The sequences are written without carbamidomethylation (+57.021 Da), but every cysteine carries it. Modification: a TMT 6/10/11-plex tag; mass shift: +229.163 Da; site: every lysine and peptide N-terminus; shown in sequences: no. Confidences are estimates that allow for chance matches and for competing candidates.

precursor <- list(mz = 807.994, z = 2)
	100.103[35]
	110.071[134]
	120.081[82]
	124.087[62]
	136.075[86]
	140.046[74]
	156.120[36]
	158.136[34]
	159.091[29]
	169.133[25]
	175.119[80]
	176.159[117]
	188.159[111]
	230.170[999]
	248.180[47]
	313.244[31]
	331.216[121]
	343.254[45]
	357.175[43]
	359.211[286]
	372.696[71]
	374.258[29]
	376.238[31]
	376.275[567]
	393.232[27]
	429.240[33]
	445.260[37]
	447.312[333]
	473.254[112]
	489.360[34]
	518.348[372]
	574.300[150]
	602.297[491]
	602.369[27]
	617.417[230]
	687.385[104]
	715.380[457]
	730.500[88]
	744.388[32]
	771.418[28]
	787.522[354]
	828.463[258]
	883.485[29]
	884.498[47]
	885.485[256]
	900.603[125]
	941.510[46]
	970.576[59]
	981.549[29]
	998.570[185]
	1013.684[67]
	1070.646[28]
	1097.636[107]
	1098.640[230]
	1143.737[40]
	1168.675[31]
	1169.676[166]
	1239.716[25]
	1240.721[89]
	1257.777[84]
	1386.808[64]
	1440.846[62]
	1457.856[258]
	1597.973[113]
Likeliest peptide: EDQLLGIVAAK [0.99]
Modifications: only the fixed ones | Molecular formula: C67[13C]8H129N15[15N]2O21 | Bond coverage: 9 of 10 | Precursor neutral mass: 1613.973 Da | Peptide ends: one end was not made by the enzyme
Explained peaks:
- 230.17: tag ion
- 331.22: a1
- 357.18: internal DQL
- 359.21: b1
- 376.28: y1
- 447.31: y2
- 518.35: y3
- 574.30: a3
- 602.30: b3
- 617.42: y4
- 687.39: a4
- 715.38: b4
- 730.50: y5
- 787.52: y6
- 828.46: b5
- 885.49: b6
- 900.60: y7
- 970.58: a7
- 981.55: b7-NH3
- 998.57: b7
- 1013.68: y8
- 1097.64: b8
- 1168.68: b9
- 1239.72: b10

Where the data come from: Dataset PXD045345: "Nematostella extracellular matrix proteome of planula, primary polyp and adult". Source species: Nematostella vectensis. Experimental condition: material: decellularized mesoglea (extracellular matrix). Proteins were digested with trypsin. The instrument used was Q Exactive.